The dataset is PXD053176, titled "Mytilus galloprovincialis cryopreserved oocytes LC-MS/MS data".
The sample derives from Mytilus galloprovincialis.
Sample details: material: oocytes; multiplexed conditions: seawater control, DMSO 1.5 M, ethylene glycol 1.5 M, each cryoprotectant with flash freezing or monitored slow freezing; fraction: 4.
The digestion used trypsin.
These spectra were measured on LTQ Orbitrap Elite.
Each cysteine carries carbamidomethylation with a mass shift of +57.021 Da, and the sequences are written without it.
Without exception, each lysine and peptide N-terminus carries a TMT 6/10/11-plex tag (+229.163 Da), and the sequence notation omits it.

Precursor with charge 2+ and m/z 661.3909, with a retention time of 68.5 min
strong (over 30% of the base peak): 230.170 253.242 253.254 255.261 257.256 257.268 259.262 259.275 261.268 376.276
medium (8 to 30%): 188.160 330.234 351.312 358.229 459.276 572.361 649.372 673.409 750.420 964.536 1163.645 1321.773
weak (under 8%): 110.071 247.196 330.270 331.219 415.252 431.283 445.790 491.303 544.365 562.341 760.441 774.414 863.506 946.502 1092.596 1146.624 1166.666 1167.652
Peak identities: 230.17 (whole tag), 330.23 (a1+), 358.23 (b1+), 376.28 (y1+), 431.28 (a2+), 459.28 (b2+), 491.30 (y2+), 544.37 (a3+), 562.34 (y3+), 572.36 (b3+), 649.37 (y4+), 673.41 (b4+), 750.42 (y5+), 760.44 (b5+), 863.51 (y6+), 946.50 (b7+), 1321.77 (prec+)
Ranking: {"QTLTSADK": "99%"}
Mods: only the fixed ones
Matched intensity: 29%
Cleavages seen: 7 of 7
Protein match: Delta-1-pyrroline-5-carboxylate synthase (MGAL_10B091555, A0A8B6DT57)
Protein positions: 150-157
Taxon: Mytilus galloprovincialis
Observed mass: 1320.767 Da